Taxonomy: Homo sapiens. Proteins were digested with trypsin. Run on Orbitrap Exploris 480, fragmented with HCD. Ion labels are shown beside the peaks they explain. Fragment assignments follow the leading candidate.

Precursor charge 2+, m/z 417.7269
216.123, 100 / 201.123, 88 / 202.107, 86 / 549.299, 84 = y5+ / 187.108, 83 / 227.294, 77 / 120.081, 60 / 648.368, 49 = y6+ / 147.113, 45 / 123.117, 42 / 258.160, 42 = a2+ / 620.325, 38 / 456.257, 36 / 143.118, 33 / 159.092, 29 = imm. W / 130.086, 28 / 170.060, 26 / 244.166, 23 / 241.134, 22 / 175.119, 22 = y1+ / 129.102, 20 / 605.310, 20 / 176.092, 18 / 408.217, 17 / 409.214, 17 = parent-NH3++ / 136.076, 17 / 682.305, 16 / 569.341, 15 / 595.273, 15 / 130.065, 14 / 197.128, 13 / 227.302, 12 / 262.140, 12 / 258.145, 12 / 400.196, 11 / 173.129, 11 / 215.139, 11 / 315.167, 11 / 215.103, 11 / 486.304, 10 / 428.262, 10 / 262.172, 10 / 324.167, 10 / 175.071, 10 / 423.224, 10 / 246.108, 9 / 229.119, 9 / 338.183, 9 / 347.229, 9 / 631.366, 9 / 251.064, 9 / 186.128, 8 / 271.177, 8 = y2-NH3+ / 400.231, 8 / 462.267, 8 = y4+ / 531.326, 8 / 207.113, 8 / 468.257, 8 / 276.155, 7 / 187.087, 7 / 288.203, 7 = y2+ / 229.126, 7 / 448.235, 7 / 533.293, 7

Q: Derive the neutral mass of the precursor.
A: Taking the proton mass 1.00728 off the m/z and then multiplying by 2 gives 833.439 Da.

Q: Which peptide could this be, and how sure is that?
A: {"WVSSSLR": "confident"}

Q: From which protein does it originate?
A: Butyrophilin subfamily 3 member A1 (BTN3A1, O00481), residues 67 to 73 (not unique: other genes encoding it, 2).